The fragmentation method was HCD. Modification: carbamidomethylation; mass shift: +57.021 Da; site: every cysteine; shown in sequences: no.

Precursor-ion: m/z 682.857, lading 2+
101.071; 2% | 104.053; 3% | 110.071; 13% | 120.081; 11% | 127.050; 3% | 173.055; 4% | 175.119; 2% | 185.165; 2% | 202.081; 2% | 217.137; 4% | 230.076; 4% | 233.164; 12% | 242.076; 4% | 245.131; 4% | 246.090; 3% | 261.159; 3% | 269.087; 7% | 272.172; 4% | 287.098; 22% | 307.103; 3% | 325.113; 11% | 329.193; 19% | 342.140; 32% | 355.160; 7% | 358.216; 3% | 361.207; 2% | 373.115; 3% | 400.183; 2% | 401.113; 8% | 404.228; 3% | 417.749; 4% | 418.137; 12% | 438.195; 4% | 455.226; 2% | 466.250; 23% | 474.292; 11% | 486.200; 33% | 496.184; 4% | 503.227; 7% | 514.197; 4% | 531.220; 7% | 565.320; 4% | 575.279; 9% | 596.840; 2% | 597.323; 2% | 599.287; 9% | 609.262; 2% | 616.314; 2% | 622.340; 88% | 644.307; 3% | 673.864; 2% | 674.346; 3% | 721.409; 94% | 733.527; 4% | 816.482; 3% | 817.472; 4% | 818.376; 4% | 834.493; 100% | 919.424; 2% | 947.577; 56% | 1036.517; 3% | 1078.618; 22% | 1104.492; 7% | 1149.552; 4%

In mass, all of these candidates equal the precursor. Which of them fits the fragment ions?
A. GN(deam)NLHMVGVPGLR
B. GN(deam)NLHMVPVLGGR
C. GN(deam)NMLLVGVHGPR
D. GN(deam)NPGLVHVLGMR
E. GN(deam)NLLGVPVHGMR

Option C: GN(deam)NMLLVGVHGPR.

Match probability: 0.95
Peak labels:
| m/z | ion |
|---|---|
| 834.493 | y8 |
| 721.409 | y7 |
| 622.340 | y6 |
| 947.577 | y9 |
| 466.250 | y4 |
| 1078.618 | y10 |
| 287.098 | b3 |
| 329.193 | y3 |
| 110.071 | immonium H |
| 418.137 | b4 |
| 474.292 | y9^2 |
| 401.113 | b4-NH3 |
| 531.220 | b5 |
| 269.087 | b3-H2O |
| 503.227 | a5 |
| 565.320 | y5 |
| 272.172 | y2 |
| 230.076 | internal-N(deam)N |
| 514.197 | b5-NH3 |
| 245.131 | internal-ML |
| 217.137 | internal-ML-CO |
| 173.055 | b2 |
| 417.749 | y8^2 |
| 817.472 | y8-NH3 |
| 358.216 | internal-MLL |
| 246.090 | internal-NM |
| 104.053 | immonium M |
| 644.307 | b6 |
| 1036.517 | b10 |
| 674.346 | p-NH3^2 |
| 202.081 | internal-N(deam)N-CO |
| 616.314 | a6 |
| 361.207 | y7^2 |
| 175.119 | y1 |
| 596.840 | y11^2 |